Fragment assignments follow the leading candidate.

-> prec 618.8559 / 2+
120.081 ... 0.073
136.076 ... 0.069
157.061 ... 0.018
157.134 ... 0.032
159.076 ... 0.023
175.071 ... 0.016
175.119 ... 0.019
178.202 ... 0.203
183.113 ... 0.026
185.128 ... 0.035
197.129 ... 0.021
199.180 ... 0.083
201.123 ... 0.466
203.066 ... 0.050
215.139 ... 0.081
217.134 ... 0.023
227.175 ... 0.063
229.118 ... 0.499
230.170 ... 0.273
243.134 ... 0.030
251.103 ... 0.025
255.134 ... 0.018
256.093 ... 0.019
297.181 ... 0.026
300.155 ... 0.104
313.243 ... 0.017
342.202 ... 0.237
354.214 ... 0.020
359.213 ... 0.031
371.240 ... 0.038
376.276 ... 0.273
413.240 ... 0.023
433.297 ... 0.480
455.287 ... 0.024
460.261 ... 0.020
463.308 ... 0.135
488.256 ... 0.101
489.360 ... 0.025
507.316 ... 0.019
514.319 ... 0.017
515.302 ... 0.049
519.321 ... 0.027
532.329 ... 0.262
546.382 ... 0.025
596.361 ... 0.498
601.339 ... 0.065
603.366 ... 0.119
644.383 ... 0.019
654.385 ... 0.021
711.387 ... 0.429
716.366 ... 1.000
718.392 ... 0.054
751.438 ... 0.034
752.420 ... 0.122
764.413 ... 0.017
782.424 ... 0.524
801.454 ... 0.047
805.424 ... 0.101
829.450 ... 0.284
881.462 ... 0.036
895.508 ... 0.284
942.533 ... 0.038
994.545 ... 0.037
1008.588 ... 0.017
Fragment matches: 782.424 y5 | 229.118 b2 | 596.361 y3 | 433.297 y2 | 201.123 a2 | 711.387 y4 | 895.508 y6 | 230.170 tag ion | 376.276 y1 | 342.202 b3 | 300.155 int. LAD | 199.180 int. LI-CO | 136.076 Y immonium | 227.175 int. LI | 185.128 int. LA | 157.134 int. LA-CO | 455.287 b4 | 413.240 int. ILAD | 1008.588 y7 | 764.413 y5-H2O
Proposed peptides:
1. DLILADYGK(+229.16) (99%)
Modifications: a TMT 6/10/11-plex tag on K9; Elemental formula: C54[13C]4H94N11[15N]O17; Theoretical neutral mass: 1235.6964 Da; Precursor error: +0.6 ppm; Explained intensity: 56%; Bonds covered: 7 of 8; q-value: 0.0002; From protein: Pre-mRNA-processing-splicing factor 8 (Prpf8, Q99PV0); Location: 1985-1993; Protein's organism: Mus musculus; Stretches of unproven order: D1-L2

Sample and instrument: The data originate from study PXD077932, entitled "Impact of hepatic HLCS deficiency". The sample was sourced from Mus musculus. Recorded for this sample: run type: fraction series; material: liver; genotype: Hlcs floxed; time: 24 h fasted; tmt mix: eGFP-injected control and iCre-injected Hlcs liver knockout; fraction: 18. Proteolysis was carried out with trypsin. The mass spectrometer used was Orbitrap Fusion Lumos, with HCD as the fragmentation method.